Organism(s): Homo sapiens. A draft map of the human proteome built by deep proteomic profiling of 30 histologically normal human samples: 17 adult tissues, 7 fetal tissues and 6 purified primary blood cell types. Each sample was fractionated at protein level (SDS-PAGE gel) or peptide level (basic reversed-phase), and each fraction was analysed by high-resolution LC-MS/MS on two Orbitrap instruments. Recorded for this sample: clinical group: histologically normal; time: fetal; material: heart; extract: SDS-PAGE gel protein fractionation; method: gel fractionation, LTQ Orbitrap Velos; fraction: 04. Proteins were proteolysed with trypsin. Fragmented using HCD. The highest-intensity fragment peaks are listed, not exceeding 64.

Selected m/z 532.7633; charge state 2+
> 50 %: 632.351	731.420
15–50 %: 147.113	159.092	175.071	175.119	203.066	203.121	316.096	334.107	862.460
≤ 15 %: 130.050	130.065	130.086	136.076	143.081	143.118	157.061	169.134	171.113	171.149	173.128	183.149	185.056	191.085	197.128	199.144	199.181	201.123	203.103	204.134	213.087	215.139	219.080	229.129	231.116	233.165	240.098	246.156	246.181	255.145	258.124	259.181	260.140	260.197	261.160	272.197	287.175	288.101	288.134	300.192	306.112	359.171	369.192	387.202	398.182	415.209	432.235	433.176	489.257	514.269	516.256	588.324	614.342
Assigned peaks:
mz,ion
159.092,imm W
171.149,VV-CO internal
173.128,VT-CO internal
175.071,a2
175.119,y1
185.056,b2-H2O
191.085,SM-CO internal
199.144,VV internal
201.123,VT internal
203.066,b2
203.121,MV-CO internal
219.080,SM internal
229.129,y2-NH3
231.116,MV internal
246.156,y2
258.124,WA internal
260.140,TW-CO internal
288.134,TW internal
300.192,VVT internal
306.112,a3
316.096,b3-H2O
334.107,b3
359.171,TWA internal
369.192,VTW-H2O internal
387.202,VTW internal
415.209,y3-NH3
432.235,y3
433.176,b4
516.256,y4-NH3
614.342,y5-H2O
632.351,y5
731.420,y6
862.460,y7
Interpretation: DSMVVTWAR - very high
Modified residues: none
Bonds covered: 6 of 8
Source protein: Titin (TTN, Q8WZ42)
Location: 25843-25851
Species: Homo sapiens
Observed mass: 1063.512 Da
Stretches of unproven order: D1-S2, V5-T6